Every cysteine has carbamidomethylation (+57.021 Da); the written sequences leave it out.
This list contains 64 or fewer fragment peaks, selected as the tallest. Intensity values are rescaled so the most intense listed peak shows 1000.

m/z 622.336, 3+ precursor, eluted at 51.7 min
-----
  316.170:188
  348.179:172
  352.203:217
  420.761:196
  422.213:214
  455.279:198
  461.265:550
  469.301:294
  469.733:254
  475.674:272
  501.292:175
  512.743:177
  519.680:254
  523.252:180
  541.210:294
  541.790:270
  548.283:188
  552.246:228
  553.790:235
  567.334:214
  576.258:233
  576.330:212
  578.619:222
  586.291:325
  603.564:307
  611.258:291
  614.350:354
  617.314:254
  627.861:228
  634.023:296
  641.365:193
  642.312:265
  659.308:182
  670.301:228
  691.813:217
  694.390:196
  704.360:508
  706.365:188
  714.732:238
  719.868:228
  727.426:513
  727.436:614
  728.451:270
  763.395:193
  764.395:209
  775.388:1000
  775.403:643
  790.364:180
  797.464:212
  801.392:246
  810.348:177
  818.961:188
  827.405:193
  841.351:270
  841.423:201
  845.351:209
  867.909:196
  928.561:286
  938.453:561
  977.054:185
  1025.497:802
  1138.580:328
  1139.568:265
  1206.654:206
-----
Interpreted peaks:
461.27,y5+
704.36,y7+
775.39,y8+
938.45,y9+
469.73,y9++
1025.50,y10+
1138.58,y11+
614.35,b6+
727.44,b7+
420.76,b8++
455.28,b9-H2O++
Peptide call: TKGVDIILSYAENIGSGK, 0.90
Calculated monoisotopic mass: 1863.9942 Da
Intensity explained: 30%
Taxon: Chryseobacterium nematophagum
Observed mass: 1863.986 Da
Residues the ladder does not order: T1-I6, E12-N13, I14-K18

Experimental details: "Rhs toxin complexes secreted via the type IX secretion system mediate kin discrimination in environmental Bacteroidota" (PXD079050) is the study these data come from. Sample species: Chryseobacterium nematophagum. Sample conditions: material: culture supernatant (secreted proteins); time: overnight culture; extract: TCA precipitation. Digested with trypsin. Acquisition was done on timsTOF HT.